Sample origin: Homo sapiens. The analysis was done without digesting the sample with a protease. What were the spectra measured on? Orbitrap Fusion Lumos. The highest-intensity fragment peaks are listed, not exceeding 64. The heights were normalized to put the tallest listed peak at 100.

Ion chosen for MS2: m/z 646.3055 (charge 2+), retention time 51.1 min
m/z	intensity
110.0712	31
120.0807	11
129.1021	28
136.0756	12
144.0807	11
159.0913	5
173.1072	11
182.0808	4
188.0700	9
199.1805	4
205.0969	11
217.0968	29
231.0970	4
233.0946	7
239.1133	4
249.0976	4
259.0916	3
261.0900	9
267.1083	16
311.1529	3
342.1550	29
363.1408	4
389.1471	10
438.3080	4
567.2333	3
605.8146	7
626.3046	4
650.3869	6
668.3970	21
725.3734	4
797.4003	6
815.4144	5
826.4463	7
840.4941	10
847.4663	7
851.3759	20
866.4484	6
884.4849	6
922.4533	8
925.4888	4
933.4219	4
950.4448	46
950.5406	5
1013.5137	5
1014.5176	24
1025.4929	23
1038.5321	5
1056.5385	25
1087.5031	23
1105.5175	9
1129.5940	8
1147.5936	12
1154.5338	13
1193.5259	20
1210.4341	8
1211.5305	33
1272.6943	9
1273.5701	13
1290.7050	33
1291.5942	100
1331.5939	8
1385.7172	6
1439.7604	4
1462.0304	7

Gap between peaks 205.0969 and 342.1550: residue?
They sit 137.0581 apart, and that matches histidine (H) (residue mass 137.0589).

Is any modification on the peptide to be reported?
Nope.

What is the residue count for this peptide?
10 amino acid residues.

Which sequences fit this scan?
HENWVNAVHW (very strong, 99%)

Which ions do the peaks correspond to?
{"immonium H": 110.0712, "immonium W": 159.0913, "y1": 205.0969, "a2": 239.1133, "b2-H2O": 249.0976, "b2": 267.1083, "y2": 342.1550, "b3-H2O": 363.1408, "b4": 567.2333, "y5": 626.3046, "y6": 725.3734, "b7": 851.3759, "a8": 922.4533, "b8-NH3": 933.4219, "b8": 950.4448, "y8": 1025.4929, "b9": 1087.5031, "y9": 1154.5338, "precursor": 1291.5942}

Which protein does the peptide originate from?
Elongator complex protein 2 (ELP2, Q6IA86), residues 282 to 291.